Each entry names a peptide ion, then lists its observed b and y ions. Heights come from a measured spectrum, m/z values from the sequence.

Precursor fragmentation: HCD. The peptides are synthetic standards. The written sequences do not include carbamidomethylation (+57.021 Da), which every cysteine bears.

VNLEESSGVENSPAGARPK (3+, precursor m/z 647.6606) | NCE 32
MZ=147.113|INT=0.02 y1
MZ=214.119|INT=1.00 b2
MZ=244.166|INT=0.12 y2
MZ=264.666|INT=0.01 y5^2
MZ=300.185|INT=0.02 y6^2
MZ=327.203|INT=0.17 b3
MZ=348.711|INT=0.24 y7^2
MZ=392.227|INT=0.04 y8^2
MZ=400.267|INT=0.07 y3
MZ=449.249|INT=0.02 y9^2
MZ=456.245|INT=0.05 b4
MZ=471.304|INT=0.04 y4
MZ=513.770|INT=0.06 y10^2
MZ=528.325|INT=0.21 y5
MZ=563.304|INT=0.03 y11^2
MZ=585.288|INT=0.04 b5
MZ=591.815|INT=0.13 y12^2
MZ=599.362|INT=0.17 y6
MZ=635.331|INT=0.21 y13^2
MZ=678.847|INT=0.41 y14^2
MZ=696.415|INT=0.85 y7
MZ=743.368|INT=0.70 y15^2
MZ=783.447|INT=0.25 y8
MZ=807.890|INT=0.63 y16^2
MZ=816.373|INT=0.03 b8
MZ=864.432|INT=0.61 y17^2
MZ=897.490|INT=0.27 y9
MZ=921.453|INT=0.25 y18^2
MZ=1026.533|INT=0.37 y10
MZ=1044.484|INT=0.02 b10
MZ=1125.601|INT=0.05 y11
MZ=1182.623|INT=0.09 y12
MZ=1269.655|INT=0.07 y13
MZ=1356.687|INT=0.06 y14
MZ=1485.729|INT=0.04 y15

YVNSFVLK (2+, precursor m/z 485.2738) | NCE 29
MZ=147.113|INT=0.05 y1
MZ=260.197|INT=0.10 y2
MZ=263.139|INT=0.17 b2
MZ=359.265|INT=0.06 y3
MZ=377.182|INT=0.02 b3
MZ=506.334|INT=0.04 y4
MZ=593.366|INT=0.10 y5
MZ=707.409|INT=1.00 y6
MZ=806.477|INT=0.25 y7

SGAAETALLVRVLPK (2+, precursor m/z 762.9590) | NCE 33
MZ=145.061|INT=0.12 b2
MZ=147.113|INT=0.11 y1
MZ=216.098|INT=0.53 b3
MZ=244.166|INT=1.00 y2
MZ=287.135|INT=0.25 b4
MZ=357.250|INT=0.09 y3
MZ=416.178|INT=0.13 b5
MZ=456.318|INT=0.03 y4
MZ=504.850|INT=0.02 y9^2
MZ=517.225|INT=0.06 b6
MZ=535.304|INT=0.19 b11^2
MZ=555.374|INT=0.05 y10^2
MZ=584.838|INT=0.05 b12^2
MZ=588.262|INT=0.11 b7
MZ=612.419|INT=0.18 y5
MZ=619.895|INT=0.04 y11^2
MZ=655.414|INT=0.09 y12^2
MZ=690.932|INT=0.04 y13^2
MZ=701.346|INT=0.07 b8
MZ=711.488|INT=0.26 y6
MZ=719.443|INT=0.03 y14^2
MZ=814.430|INT=0.03 b9
MZ=824.572|INT=0.37 y7
MZ=913.499|INT=0.01 b10
MZ=937.656|INT=0.45 y8
MZ=1008.693|INT=0.42 y9
MZ=1069.600|INT=0.08 b11
MZ=1109.740|INT=0.53 y10
MZ=1168.668|INT=0.15 b12
MZ=1238.783|INT=0.27 y11
MZ=1281.753|INT=0.57 b13
MZ=1309.820|INT=0.07 y12

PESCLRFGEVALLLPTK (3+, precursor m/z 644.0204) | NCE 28
MZ=147.113|INT=0.13 y1
MZ=227.103|INT=0.39 b2
MZ=248.160|INT=0.08 y2
MZ=314.135|INT=0.06 b3
MZ=345.213|INT=0.80 y3
MZ=372.179|INT=0.04 b6^2
MZ=445.713|INT=0.01 b7^2
MZ=458.297|INT=0.15 y4
MZ=474.165|INT=0.02 b4
MZ=474.224|INT=0.02 b8^2
MZ=538.745|INT=0.19 b9^2
MZ=571.381|INT=0.12 y5
MZ=588.279|INT=0.23 b10^2
MZ=623.798|INT=0.53 b11^2
MZ=672.406|INT=0.06 y12^2
MZ=680.340|INT=0.44 b12^2
MZ=684.465|INT=0.10 y6
MZ=728.948|INT=0.05 y13^2
MZ=736.882|INT=0.16 b13^2
MZ=743.350|INT=0.03 b6
MZ=755.503|INT=0.15 y7
MZ=793.424|INT=0.03 b14^2
MZ=808.963|INT=0.09 y14^2
MZ=852.479|INT=1.00 y15^2
MZ=854.571|INT=0.05 y8
MZ=892.474|INT=0.03 b16^2
MZ=917.001|INT=0.57 y16^2
MZ=947.440|INT=0.01 b8
MZ=1076.483|INT=0.07 b9
MZ=1175.551|INT=0.03 b10
MZ=1472.757|INT=0.03 b13
MZ=1585.841|INT=0.01 b14

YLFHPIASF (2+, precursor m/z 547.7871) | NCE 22
MZ=166.086|INT=1.00 y1
MZ=253.118|INT=0.80 y2
MZ=277.155|INT=0.27 b2
MZ=324.155|INT=0.11 y3
MZ=386.213|INT=0.02 b6^2
MZ=421.732|INT=0.08 b7^2
MZ=465.248|INT=0.23 b8^2
MZ=534.292|INT=0.22 y5
MZ=561.282|INT=0.22 b4
MZ=658.335|INT=0.04 b5
MZ=671.351|INT=0.06 y6
MZ=771.419|INT=0.29 b6
MZ=818.420|INT=0.65 y7
MZ=842.456|INT=0.91 b7
MZ=929.488|INT=0.94 b8
MZ=931.504|INT=0.11 y8

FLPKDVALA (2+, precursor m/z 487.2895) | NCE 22
MZ=203.139|INT=0.13 y2
MZ=261.160|INT=0.38 b2
MZ=357.213|INT=0.36 y7^2
MZ=386.224|INT=0.06 b7^2
MZ=442.766|INT=0.08 b8^2
MZ=700.403|INT=0.03 b6
MZ=713.419|INT=1.00 y7
MZ=771.440|INT=0.59 b7
MZ=884.524|INT=0.11 b8

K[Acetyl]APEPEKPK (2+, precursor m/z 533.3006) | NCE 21
MZ=242.150|INT=0.69 b2
MZ=244.166|INT=0.07 y2
MZ=372.261|INT=0.03 y3
MZ=412.729|INT=0.32 y7^2
MZ=468.245|INT=0.06 b4
MZ=598.356|INT=0.13 y5
MZ=694.341|INT=0.02 b6
MZ=822.436|INT=0.04 b7
MZ=824.451|INT=1.00 y7
MZ=895.488|INT=0.03 y8

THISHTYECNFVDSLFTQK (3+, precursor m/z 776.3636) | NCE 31
MZ=147.113|INT=0.34 y1
MZ=239.114|INT=0.90 b2
MZ=275.171|INT=0.24 y2
MZ=339.172|INT=0.12 b6^2
MZ=352.198|INT=0.23 b3
MZ=376.219|INT=0.54 y3
MZ=439.230|INT=0.11 b4
MZ=485.225|INT=0.48 b8^2
MZ=523.287|INT=0.44 y4
MZ=565.240|INT=0.51 b9^2
MZ=576.289|INT=0.08 b5
MZ=622.262|INT=0.56 b10^2
MZ=636.372|INT=0.11 y5
MZ=677.337|INT=0.26 b6
MZ=695.796|INT=0.40 b11^2
MZ=723.404|INT=0.37 y6
MZ=838.430|INT=1.00 y7
MZ=840.400|INT=0.27 b7
MZ=937.499|INT=0.80 y8
MZ=969.442|INT=0.42 b8
MZ=1084.567|INT=0.29 y9
MZ=1198.610|INT=0.21 y10
MZ=1243.516|INT=0.12 b10

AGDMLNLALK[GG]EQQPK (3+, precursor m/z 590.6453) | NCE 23
MZ=129.066|INT=0.29 b2
MZ=147.113|INT=0.03 y1
MZ=244.093|INT=0.40 b3
MZ=244.166|INT=0.26 y2
MZ=372.224|INT=0.07 y3
MZ=375.133|INT=0.10 b4
MZ=436.235|INT=0.31 y6^2
MZ=488.217|INT=0.11 b5
MZ=492.777|INT=0.29 y7^2
MZ=500.283|INT=0.11 y4
MZ=528.296|INT=0.25 y8^2
MZ=571.305|INT=0.04 b10^2
MZ=584.838|INT=0.18 y9^2
MZ=602.260|INT=0.04 b6
MZ=629.325|INT=0.32 y5
MZ=635.827|INT=0.03 b11^2
MZ=641.859|INT=0.58 y10^2
MZ=698.401|INT=1.00 y11^2
MZ=699.856|INT=0.02 b12^2
MZ=715.344|INT=0.10 b7
MZ=763.922|INT=0.52 y12^2
MZ=786.381|INT=0.10 b8
MZ=812.412|INT=0.04 b14^2
MZ=821.435|INT=0.95 y13^2
MZ=849.946|INT=0.87 y14^2
MZ=871.463|INT=0.21 y6
MZ=899.466|INT=0.05 b9
MZ=984.547|INT=0.19 y7
MZ=1055.584|INT=0.13 y8
MZ=1168.668|INT=0.03 y9
MZ=1270.646|INT=0.01 b11
MZ=1282.711|INT=0.02 y10
MZ=1398.705|INT=0.02 b12